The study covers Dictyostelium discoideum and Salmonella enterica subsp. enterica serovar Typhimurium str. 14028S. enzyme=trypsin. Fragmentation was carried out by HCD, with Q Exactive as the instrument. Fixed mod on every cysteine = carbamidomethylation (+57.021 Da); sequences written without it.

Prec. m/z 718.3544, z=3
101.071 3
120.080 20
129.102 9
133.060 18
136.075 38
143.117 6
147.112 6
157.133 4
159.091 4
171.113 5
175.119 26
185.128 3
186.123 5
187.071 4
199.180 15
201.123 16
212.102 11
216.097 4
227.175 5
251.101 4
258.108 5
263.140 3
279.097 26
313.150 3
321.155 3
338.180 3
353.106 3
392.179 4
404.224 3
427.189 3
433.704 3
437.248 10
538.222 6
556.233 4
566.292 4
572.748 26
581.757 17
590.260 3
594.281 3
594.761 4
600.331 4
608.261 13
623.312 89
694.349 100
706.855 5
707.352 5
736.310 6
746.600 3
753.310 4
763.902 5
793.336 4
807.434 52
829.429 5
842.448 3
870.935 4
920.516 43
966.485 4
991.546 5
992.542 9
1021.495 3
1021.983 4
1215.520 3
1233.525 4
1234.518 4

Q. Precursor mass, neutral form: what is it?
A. M = (m/z − 1.00728) × 3 = 2152.041 Da.

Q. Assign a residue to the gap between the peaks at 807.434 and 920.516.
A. The residue matching the gap of 113.082 is leucine or isoleucine (L/I), residue mass 113.084.

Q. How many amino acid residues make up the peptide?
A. It has 20 residues.

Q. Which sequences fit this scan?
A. YDLSQEGGPNTALIAGEVYR
Confidence: very high

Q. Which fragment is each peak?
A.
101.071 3 immonium Q
120.080 20 ?
129.102 9 ?
133.060 18 ?
136.075 38 immonium Y
143.117 6 ?
147.112 6 ?
157.133 4 int(AL-28)
159.091 4 ?
171.113 5 ?
175.119 26 y1
185.128 3 int(AL)
186.123 5 ?
187.071 4 int(EG)
199.180 15 int(LI-28)
201.123 16 int(LS)
212.102 11 int(PN)
216.097 4 int(SQ)
227.175 5 int(LI)
251.101 4 a2
258.108 5 int(QE)
263.140 3 int(VY)
279.097 26 b2
313.150 3 int(PNT)
321.155 3 y2-17
338.180 3 y2
353.106 3 ?
392.179 4 b3
404.224 3 y7^2
427.189 3 ?
433.704 3 ?
437.248 10 y3
538.222 6 ?
556.233 4 ?
566.292 4 y4
572.748 26 ?
581.757 17 ?
590.260 3 ?
594.281 3 ?
594.761 4 ?
600.331 4 ?
608.261 13 ?
623.312 89 y5
694.349 100 y6
706.855 5 ?
707.352 5 ?
736.310 6 b6
746.600 3 ?
753.310 4 ?
763.902 5 ?
793.336 4 b7
807.434 52 y7
829.429 5 ?
842.448 3 ?
870.935 4 ?
920.516 43 y8
966.485 4 ?
991.546 5 y9
992.542 9 ?
1021.495 3 ?
1021.983 4 ?
1215.520 3 b12-18
1233.525 4 b12
1234.518 4 ?

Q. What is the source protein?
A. cAMP-binding protein 1 (capA-1, P19198, Dictyostelium discoideum), residues 283 to 302.

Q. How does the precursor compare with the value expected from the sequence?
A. Calculated m/z 718.3552 implies an error of -1.1 ppm.

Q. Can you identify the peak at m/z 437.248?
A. m/z 437.248 = y3; the last 3 residues (VYR), charge 1+.